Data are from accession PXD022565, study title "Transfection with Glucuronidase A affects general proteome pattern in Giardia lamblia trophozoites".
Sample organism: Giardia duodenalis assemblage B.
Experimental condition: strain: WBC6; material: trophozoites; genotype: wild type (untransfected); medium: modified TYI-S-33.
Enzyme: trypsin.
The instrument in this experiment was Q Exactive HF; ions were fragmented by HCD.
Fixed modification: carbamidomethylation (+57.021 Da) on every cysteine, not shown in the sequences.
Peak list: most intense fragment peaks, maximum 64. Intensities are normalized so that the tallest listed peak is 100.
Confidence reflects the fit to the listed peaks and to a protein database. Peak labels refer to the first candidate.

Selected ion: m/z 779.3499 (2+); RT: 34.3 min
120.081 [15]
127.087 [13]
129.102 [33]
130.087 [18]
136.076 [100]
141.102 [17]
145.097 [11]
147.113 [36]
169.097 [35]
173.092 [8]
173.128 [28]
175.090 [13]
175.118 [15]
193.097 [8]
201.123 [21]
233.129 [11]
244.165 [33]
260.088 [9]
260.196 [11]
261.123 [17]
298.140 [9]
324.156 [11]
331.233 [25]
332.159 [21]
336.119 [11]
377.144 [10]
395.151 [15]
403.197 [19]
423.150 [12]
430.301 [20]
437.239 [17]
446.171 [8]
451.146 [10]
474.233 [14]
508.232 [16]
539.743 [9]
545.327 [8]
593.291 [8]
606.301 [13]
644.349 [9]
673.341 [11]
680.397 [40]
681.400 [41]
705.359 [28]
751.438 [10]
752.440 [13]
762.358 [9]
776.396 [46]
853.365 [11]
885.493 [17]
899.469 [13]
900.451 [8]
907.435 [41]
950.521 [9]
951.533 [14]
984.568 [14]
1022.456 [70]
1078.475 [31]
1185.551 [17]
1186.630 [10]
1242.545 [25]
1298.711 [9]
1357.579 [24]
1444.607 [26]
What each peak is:
- y1-H2O, 129.102
- y1-NH3, 130.087
- Imm-Y, 136.076
- y1, 147.113
- a2, 173.128
- b2, 201.123
- internal SDG, 260.088
- y2, 260.196
- b3-H2O, 298.140
- y3, 331.233
- internal DGY, 336.119
- internal SDGY, 423.150
- y4, 430.301
- internal ACDV, 446.171
- internal DGYD, 451.146
- y5, 545.327
- y6, 705.359
- y7, 776.396
- y8, 907.435
- y9, 1022.456
- y11, 1242.545
- y12, 1357.579
- y13, 1444.607
Ranking:
1. ISDGYDMACDVAIK: 99%
PTMs: only the fixed ones | Elemental formula: C65H104N16O24S2 | Calculated monoisotopic mass: 1556.6851 Da | Error: +0.1 ppm | Share of listed intensity explained: 49% | Organism: Giardia duodenalis | Order taken from the database: G4-Y5